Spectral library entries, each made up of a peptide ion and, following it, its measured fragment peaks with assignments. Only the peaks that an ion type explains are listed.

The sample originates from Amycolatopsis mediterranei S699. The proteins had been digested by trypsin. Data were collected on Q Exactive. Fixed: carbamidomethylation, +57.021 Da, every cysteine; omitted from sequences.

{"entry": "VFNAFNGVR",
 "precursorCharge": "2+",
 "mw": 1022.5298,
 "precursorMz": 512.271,
 "peak_list": [[72.081,70,"imm. V"],[87.056,7,"imm. N"],[120.081,83,"imm. F"],[158.092,6,"y1-NH3"],[175.119,26,"y1"],[186.088,3,"internal-NA"],[219.149,66,"a2"],[247.143,19,"b2"],[262.119,11,"internal-FN"],[331.208,7,"y3"],[333.155,5,"internal-FNA"],[361.185,8,"b3"],[428.223,6,"y4-NH3"],[432.223,2,"b4"],[445.253,17,"y4"],[592.318,30,"y5"],[663.357,37,"y6"],[760.369,12,"y7-NH3"],[777.398,100,"y7"],[907.432,6,"y8-NH3"],[924.468,15,"y8"]]}
Estimated confidence: 0.99

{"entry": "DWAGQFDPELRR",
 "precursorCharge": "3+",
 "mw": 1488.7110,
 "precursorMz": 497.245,
 "peak_list": [[112.087,2,"imm. R-NH3"],[120.081,9,"imm. F"],[129.066,2,"internal-AG"],[159.091,6,"imm. W"],[175.119,16,"y1"],[186.087,8,"internal-GQ"],[222.655,5,"y3²⁺"],[257.124,5,"internal-AGQ"],[274.118,55,"a2"],[284.102,13,"b2-H2O"],[302.113,18,"b2"],[327.191,4,"y5-NH3²⁺"],[335.703,100,"y5²⁺"],[373.151,3,"b3"],[427.274,1,"y3-NH3"],[444.307,3,"y3"],[466.752,2,"y7²⁺"],[522.264,2,"y8-NH3²⁺"],[530.780,1,"y8²⁺"],[559.288,25,"y9²⁺"],[586.298,1,"y10-NH3²⁺"],[594.809,49,"y10²⁺"],[653.372,10,"y5-NH3"],[670.398,16,"y5"],[768.393,2,"y6-NH3"],[915.465,4,"y7-NH3"]]}
Estimated confidence: 0.99

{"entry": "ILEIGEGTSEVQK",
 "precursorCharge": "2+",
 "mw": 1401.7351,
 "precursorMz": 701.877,
 "peak_list": [[102.055,5,"imm. E"],[129.102,9,"y1-H2O"],[130.086,4,"y1-NH3"],[147.112,5,"y1"],[171.113,3,"internal-IG"],[187.071,9,"internal-GE"],[199.180,100,"a2"],[215.138,21,"internal-LE-CO"],[227.175,91,"b2"],[243.133,26,"internal-LE"],[257.159,3,"y2-H2O"],[258.142,7,"y2-NH3"],[275.171,13,"y2"],[300.154,4,"internal-EIG"],[356.217,66,"b3"],[374.238,11,"y3"],[413.241,3,"internal-LEIG"],[590.309,11,"y5"],[691.360,9,"y6"],[748.381,34,"y7"],[877.418,14,"y8"],[917.420,4,"y9-NH3"],[934.446,97,"y9"],[1047.530,49,"y10"],[1176.577,31,"y11"]]}
Estimated confidence: 0.99